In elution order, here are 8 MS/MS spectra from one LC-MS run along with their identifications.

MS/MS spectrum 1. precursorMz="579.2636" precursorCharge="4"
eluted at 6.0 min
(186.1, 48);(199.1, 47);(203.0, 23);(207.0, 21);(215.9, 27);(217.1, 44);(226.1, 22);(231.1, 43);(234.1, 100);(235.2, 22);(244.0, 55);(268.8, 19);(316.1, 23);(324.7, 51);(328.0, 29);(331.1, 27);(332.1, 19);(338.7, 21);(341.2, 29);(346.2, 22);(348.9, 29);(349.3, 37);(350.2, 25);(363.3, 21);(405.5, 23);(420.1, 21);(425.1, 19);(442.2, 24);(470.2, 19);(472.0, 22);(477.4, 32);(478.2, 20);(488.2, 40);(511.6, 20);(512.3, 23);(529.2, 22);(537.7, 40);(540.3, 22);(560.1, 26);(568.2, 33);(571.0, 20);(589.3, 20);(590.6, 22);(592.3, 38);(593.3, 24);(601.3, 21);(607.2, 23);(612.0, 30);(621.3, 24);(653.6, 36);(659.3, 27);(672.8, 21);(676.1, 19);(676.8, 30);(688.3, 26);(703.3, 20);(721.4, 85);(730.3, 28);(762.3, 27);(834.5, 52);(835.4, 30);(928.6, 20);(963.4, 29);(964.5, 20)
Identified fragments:
234.1	y2
349.3	y3
477.4	y4
592.3	y5
721.4	y6
834.5	y7
963.4	y8
762.3	y13^2+
186.1	b2
442.2	b4
529.2	b5
338.7	b6^2+
568.2	b10^2+
612.0	b11^2+
512.3	b5-NH3
659.3	b6-NH3
835.4	y7 iso1
964.5	y8 iso1
Putative peptide: GKKQSFDDNDSEELEDKDSK, probability 99%
Modifications: none
Precursor error: +0.4 ppm
Cleavages seen: 14 of 19
Order taken from the database: G1-K2, K3-Q4, D8-D10, S19-K20

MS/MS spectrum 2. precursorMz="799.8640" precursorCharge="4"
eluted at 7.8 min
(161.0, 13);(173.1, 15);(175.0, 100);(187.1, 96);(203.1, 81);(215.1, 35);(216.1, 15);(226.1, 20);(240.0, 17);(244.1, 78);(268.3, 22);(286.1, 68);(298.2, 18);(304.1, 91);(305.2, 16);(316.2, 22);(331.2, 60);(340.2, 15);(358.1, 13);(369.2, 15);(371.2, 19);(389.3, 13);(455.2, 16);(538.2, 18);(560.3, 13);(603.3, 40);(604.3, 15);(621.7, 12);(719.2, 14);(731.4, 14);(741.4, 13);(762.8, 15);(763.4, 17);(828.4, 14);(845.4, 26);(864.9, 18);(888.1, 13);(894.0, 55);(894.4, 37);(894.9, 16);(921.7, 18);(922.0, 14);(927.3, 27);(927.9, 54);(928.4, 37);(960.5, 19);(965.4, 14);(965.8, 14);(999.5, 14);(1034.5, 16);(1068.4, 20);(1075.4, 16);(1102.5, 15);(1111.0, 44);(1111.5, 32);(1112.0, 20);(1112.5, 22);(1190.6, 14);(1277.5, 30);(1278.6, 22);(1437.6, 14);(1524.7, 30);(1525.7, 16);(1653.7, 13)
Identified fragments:
244.1	y2
331.2	y3
603.3	y6
731.4	y7
845.4	y8
1075.4	y10
538.2	y10^2+
1190.6	y11
1277.5	y12
1437.6	y13
1524.7	y14
762.8	y14^2+
1653.7	y15
1111.0	y20^2+
864.9	y24^3+
894.0	y25^3+
927.9	y26^3+
965.4	y27^3+
203.1	b2
304.1	b3
226.1	y2-H2O
286.1	b3-H2O
175.0	a2
719.2	b8 or y13^2+
960.5	y9 or b18^2+
604.3	y6 iso1
1278.6	y12 iso1
Putative peptide: MATLTSGGEKPNKDLESC[Carbamidomethyl]SDDDNQGSKSPK, probability 99%
Modifications: carbamidomethylation on C18
Precursor error: -0.8 ppm
Cleavages seen: 17 of 29
Order taken from the database: M1-A2, G7-K10, P11-L15, G25-K27, P29-K30

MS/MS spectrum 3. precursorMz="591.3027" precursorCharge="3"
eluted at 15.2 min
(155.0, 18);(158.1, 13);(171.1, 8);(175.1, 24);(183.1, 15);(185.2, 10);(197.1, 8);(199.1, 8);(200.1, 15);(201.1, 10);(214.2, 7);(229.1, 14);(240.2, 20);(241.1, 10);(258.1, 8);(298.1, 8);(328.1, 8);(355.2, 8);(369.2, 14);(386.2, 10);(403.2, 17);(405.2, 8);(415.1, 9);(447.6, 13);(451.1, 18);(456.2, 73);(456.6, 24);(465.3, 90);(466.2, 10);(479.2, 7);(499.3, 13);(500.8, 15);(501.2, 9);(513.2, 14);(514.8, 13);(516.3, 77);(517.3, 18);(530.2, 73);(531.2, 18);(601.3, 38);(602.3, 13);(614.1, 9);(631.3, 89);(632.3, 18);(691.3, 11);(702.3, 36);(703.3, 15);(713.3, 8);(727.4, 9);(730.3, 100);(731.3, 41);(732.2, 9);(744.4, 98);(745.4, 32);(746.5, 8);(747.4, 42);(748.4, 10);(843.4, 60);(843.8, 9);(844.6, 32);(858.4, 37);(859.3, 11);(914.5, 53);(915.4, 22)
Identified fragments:
175.1	y1
403.2	y3
516.3	y4
631.3	y5
744.4	y6
843.4	y7
914.5	y8
415.1	b3
530.2	b4
601.3	b5
730.3	b6
858.4	b7
465.3	b8^2+
514.8	b9^2+
158.1	y1-NH3
386.2	y3-NH3
499.3	y4-NH3
727.4	y6-NH3
199.1	b3-H2O^2+
513.2	b4-NH3
713.3	b6-NH3
456.2	b8-H2O^2+
258.1	a2
517.3	y4 iso1
531.2	b4 iso1
602.3	b5 iso1
632.3	y5 iso1
731.3	b6 iso1
745.4	y6 iso1
859.3	b7 iso1
915.4	y8 iso1
Putative peptide: REEDAEKAVIDLNNR, probability 99%
Modifications: none
Precursor error: +0.1 ppm
Cleavages seen: 11 of 14
Order taken from the database: R1-E3

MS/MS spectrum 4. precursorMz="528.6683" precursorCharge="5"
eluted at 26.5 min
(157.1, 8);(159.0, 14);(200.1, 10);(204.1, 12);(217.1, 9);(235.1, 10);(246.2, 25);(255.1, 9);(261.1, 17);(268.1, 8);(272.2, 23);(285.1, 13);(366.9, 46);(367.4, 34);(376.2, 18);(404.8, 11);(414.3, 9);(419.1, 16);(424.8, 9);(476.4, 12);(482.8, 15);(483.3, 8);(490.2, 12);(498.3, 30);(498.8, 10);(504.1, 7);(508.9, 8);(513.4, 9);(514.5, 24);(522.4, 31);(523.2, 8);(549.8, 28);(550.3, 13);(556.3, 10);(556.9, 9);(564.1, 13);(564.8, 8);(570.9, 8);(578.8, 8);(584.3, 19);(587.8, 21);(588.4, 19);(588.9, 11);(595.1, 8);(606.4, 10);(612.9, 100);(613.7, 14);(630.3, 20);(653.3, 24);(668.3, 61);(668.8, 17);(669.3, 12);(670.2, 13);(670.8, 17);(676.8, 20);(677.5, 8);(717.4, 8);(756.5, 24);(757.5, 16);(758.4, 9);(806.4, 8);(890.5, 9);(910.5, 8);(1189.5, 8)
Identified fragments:
204.1	y2
261.1	y3
419.1	y5
424.8	y9^2+
498.3	y10^2+
584.3	y12^2+
612.9	y13^2+
676.8	y14^2+
285.1	b2
653.3	b5
522.4	b8^2+
587.8	b9^2+
578.8	b9-H2O^2+
756.5	b13-H2O^2+
Putative peptide: FHRVIKDFMIQGGDFTRGDGTGGK, probability 99%
Modifications: none
Precursor error: -0.9 ppm
Cleavages seen: 12 of 23
Order taken from the database: F1-H2, R3-I5, K6-F8, G13-D14, T16-D19, G20-T21, G23-K24

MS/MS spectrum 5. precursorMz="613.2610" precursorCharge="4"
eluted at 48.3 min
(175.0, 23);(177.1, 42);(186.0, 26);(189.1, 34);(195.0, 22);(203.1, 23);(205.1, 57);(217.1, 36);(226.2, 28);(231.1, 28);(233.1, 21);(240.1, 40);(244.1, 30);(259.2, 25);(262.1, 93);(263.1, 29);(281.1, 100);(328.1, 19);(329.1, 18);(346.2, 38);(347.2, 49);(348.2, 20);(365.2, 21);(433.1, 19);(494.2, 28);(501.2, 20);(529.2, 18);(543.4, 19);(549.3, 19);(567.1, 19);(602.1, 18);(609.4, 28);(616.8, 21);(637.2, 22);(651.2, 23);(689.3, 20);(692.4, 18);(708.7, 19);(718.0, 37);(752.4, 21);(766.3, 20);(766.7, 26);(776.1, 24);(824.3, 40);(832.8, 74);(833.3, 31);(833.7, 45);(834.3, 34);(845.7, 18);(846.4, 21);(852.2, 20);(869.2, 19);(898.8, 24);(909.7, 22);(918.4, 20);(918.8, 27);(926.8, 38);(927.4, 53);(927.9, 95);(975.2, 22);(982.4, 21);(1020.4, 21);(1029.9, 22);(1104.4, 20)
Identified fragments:
281.1	y2
1104.4	y19^2+
244.1	b2
501.2	b4
616.8	b10^2+
718.0	b12^2+
832.8	b14^2+
898.8	b15^2+
927.4	b16^2+
637.2	y6-H2O
Putative peptide: KDEKKEESEESDDDMGFGLFD, probability 90%
Modifications: none
Precursor error: +1.4 ppm
Cleavages seen: 8 of 20
Order taken from the database: K1-D2, E3-K4, K5-E10, S11-D12, F17-L19, F20-D21

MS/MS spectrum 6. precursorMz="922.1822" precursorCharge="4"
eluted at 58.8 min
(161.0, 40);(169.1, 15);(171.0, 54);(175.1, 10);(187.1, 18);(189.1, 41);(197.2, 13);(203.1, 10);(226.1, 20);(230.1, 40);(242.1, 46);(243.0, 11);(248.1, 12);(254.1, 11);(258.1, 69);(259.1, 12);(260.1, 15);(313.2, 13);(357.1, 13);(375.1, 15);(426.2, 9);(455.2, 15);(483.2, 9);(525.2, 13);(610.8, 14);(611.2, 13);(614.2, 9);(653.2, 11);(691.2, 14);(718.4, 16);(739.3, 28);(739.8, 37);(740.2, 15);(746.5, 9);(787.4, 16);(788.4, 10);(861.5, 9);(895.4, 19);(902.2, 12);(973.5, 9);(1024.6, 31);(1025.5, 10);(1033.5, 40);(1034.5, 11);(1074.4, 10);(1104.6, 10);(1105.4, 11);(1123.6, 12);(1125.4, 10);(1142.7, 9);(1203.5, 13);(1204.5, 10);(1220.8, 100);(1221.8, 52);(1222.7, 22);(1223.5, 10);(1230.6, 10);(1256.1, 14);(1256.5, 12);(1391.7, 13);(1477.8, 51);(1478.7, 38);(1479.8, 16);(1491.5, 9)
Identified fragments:
248.1	y2
525.2	y4
653.2	y5
895.4	y7
1024.6	y8
1123.6	y9
1220.8	y10
1477.8	y12
1491.5	y26^2+
189.1	b2
260.1	b3
375.1	b4
171.0	b2-H2O
242.1	b3-H2O
357.1	b4-H2O
161.0	a2
1105.4	b12 or b22^2+
1025.5	y8 iso1
1221.8	y10 iso1
1478.7	y12 iso1
Putative peptide: STADSGGEGLETAPKSEEFSDLPC[Carbamidomethyl]PVEEIKNYTK, probability 90%
Modifications: carbamidomethylation on C24
Precursor error: +0.2 ppm
Cleavages seen: 12 of 33
Order taken from the database: S1-T2, S5-E8, G9-L22, P23-C24, E28-I29, N31-Y32, T33-K34

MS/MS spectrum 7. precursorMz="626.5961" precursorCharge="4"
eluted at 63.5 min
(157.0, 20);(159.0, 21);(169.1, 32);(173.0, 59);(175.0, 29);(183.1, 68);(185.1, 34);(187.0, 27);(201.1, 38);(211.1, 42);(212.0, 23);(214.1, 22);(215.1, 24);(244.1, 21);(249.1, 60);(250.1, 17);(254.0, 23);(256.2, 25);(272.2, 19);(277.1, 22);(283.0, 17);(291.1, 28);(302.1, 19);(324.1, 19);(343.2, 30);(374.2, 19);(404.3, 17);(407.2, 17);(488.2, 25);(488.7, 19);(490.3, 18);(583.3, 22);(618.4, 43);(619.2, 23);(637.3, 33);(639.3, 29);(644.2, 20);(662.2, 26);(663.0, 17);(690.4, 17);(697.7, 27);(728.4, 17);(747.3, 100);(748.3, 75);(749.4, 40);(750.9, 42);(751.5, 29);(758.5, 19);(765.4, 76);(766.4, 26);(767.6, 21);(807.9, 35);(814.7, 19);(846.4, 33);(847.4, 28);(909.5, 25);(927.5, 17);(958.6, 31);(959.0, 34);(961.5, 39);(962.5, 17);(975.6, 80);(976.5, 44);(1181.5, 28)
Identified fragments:
175.0	y1
490.3	y4
618.4	y5
747.3	y6
374.2	y6^2+
846.4	y7
961.5	y8
1181.5	y10
214.1	b3
690.4	b16^2+
157.0	y1-H2O
244.1	y2-H2O
662.2	y12^2+ or b15^2+
697.7	y13^2+ or y20^3+
962.5	y8 iso1
Putative peptide: GGVSLAALKKALAAAGYDVEKNNSR, probability 90%
Modifications: none
Precursor error: -0.1 ppm
Cleavages seen: 9 of 24
Order taken from the database: G1-V3, S4-A15, N22-S24

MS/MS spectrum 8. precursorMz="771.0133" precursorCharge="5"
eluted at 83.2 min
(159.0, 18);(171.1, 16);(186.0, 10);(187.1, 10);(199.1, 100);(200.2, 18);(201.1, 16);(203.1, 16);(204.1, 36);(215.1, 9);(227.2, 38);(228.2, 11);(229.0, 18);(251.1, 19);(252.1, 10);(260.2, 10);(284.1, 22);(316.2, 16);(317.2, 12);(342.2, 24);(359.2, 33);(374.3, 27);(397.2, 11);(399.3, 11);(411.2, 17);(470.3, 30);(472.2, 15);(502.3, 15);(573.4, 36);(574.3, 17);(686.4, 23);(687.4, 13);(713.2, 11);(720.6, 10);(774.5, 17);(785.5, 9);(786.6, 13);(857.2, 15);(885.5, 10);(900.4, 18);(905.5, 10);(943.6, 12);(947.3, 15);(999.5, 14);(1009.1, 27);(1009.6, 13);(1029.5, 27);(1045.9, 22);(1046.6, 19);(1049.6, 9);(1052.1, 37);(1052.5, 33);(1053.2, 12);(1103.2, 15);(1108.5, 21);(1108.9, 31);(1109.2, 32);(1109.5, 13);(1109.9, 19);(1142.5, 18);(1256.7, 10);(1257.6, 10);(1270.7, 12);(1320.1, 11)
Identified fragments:
204.1	y2
317.2	y3
374.3	y4
502.3	y5
573.4	y6
686.4	y7
785.5	y8
900.4	y9
1029.5	y10
1142.5	y11
1256.7	y12
999.5	y19^2+
1049.6	y20^2+
1009.1	y28^3+
1052.1	y29^3+
1108.9	y31^3+
227.2	b2
342.2	b3
411.2	b4-H2O
199.1	a2
574.3	y6 iso1
687.4	y7 iso1
Putative peptide: ILDSVGIEADDDRLNKVISELNGKNIEDVIAQGIGK, probability 99%
Modifications: none
Precursor error: -0.6 ppm
Cleavages seen: 18 of 35
Order taken from the database: S4-V5, G6-I7, A9-K16, I18-K24, G35-K36

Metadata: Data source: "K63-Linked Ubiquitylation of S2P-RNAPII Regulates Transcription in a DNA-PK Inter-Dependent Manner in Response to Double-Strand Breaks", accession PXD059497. organism=Homo sapiens. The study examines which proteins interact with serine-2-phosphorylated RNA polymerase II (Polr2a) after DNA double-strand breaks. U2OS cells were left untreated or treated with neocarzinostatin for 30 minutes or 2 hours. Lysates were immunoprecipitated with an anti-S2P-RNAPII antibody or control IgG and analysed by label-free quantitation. Sample details: strain: U2OS; material: cell lysate immunoprecipitate; treatment: neocarzinostatin; time: 2 h; antibody: S2P-RNAPII; extract: immunoprecipitation, on-bead digestion. The digestion used trypsin. Run on Orbitrap Fusion Lumos, fragmented with HCD. MS2 resolution: low (0.5 m/z tolerance).